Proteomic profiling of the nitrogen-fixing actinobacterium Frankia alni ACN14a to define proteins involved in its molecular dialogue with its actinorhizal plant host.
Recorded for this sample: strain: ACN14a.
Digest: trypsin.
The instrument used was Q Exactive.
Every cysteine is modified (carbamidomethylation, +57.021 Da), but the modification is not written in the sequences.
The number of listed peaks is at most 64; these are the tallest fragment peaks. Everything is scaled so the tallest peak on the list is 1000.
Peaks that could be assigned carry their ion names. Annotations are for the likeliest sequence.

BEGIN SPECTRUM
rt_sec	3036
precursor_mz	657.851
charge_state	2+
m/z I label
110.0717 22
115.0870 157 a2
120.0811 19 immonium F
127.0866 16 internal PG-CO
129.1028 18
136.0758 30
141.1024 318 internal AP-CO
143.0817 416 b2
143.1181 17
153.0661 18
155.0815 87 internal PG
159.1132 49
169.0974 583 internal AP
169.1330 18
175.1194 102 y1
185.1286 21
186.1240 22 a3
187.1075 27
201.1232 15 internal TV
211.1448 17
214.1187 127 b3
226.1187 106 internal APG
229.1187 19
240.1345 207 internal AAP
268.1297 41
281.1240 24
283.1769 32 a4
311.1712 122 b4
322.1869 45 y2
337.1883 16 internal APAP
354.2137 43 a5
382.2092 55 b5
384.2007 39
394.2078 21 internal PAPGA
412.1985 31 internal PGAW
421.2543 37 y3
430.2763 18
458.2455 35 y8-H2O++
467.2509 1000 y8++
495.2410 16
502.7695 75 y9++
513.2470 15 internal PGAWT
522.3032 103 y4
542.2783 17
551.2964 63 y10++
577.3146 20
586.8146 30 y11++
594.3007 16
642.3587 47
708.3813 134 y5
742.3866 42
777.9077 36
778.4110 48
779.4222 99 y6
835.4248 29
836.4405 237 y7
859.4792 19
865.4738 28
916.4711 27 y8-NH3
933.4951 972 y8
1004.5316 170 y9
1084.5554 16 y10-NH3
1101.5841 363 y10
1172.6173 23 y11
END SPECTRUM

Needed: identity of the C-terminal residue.
Arginine, i.e. R.

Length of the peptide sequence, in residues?
Length: 13 residues.

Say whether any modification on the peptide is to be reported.
No, there is none to report.

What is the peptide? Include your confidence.
- AAAPAPGAWTVFR	99%

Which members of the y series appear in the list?
y1, y2, y3, y4, y5, y6, y7, y8, y9, y10 and y11.